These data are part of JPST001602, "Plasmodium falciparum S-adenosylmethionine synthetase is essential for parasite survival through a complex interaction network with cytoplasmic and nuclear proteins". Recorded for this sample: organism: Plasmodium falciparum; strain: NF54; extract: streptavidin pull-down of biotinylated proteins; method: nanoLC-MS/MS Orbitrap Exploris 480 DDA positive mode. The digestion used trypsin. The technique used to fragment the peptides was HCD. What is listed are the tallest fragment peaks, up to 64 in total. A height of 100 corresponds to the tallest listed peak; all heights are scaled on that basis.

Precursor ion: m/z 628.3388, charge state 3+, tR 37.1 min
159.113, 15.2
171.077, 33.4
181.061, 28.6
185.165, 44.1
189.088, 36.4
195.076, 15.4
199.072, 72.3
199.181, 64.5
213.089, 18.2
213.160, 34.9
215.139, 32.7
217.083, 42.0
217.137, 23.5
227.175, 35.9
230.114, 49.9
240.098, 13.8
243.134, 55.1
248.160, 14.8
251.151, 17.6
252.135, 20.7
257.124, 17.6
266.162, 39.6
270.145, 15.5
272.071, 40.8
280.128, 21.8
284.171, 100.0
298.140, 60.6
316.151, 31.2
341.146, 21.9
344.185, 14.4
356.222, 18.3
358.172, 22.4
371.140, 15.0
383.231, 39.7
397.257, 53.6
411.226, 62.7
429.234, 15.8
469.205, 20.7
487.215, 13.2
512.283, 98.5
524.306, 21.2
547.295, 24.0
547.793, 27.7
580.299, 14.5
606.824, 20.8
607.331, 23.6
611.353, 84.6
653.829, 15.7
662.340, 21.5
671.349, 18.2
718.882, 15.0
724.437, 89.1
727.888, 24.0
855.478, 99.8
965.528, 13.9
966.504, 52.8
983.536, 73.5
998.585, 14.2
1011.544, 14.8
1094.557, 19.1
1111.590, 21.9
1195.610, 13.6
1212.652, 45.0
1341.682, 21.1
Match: ESVLLETQQMLVDIHK 99%
Bond coverage: 13 of 15
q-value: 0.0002
Observed mass: 1881.995 Da
Residues whose order the peaks leave open: E1-S2, H15-K16
Peak identities:
159.113, 15.2 <unknown>
171.077, 33.4 <unknown>
181.061, 28.6 <unknown>
185.165, 44.1 <internal VL-28>
189.088, 36.4 <a2>
195.076, 15.4 <unknown>
199.072, 72.3 <b2-18>
199.181, 64.5 <internal LL-28>
213.089, 18.2 <unknown>
213.160, 34.9 <internal VL>
215.139, 32.7 <internal LE-28>
217.083, 42.0 <b2>
217.137, 23.5 <unknown>
227.175, 35.9 <internal LL>
230.114, 49.9 <internal TQ>
240.098, 13.8 <unknown>
243.134, 55.1 <internal LE>
248.160, 14.8 <unknown>
251.151, 17.6 <internal IH>
252.135, 20.7 <unknown>
257.124, 17.6 <internal QQ>
266.162, 39.6 <y2-18>
270.145, 15.5 <unknown>
272.071, 40.8 <unknown>
280.128, 21.8 <unknown>
284.171, 100.0 <y2>
298.140, 60.6 <b3-18>
316.151, 31.2 <b3>
341.146, 21.9 <unknown>
344.185, 14.4 <unknown>
356.222, 18.3 <unknown>
358.172, 22.4 <internal TQQ>
371.140, 15.0 <unknown>
383.231, 39.7 <unknown>
397.257, 53.6 <y3>
411.226, 62.7 <b4-18>
429.234, 15.8 <b4>
469.205, 20.7 <unknown>
487.215, 13.2 <internal ETQQ>
512.283, 98.5 <y4>
524.306, 21.2 <b5-18>
547.295, 24.0 <y9-18(2+)>
547.793, 27.7 <y9-17(2+)>
580.299, 14.5 <unknown>
606.824, 20.8 <y10(2+)>
607.331, 23.6 <unknown>
611.353, 84.6 <y5>
653.829, 15.7 <unknown>
662.340, 21.5 <y11-18(2+)>
671.349, 18.2 <unknown>
718.882, 15.0 <y12-18(2+)>
724.437, 89.1 <y6>
727.888, 24.0 <y12(2+)>
855.478, 99.8 <y7>
965.528, 13.9 <y8-18>
966.504, 52.8 <y8-17>
983.536, 73.5 <y8>
998.585, 14.2 <unknown>
1011.544, 14.8 <unknown>
1094.557, 19.1 <y9-17>
1111.590, 21.9 <y9>
1195.610, 13.6 <y10-17>
1212.652, 45.0 <y10>
1341.682, 21.1 <y11>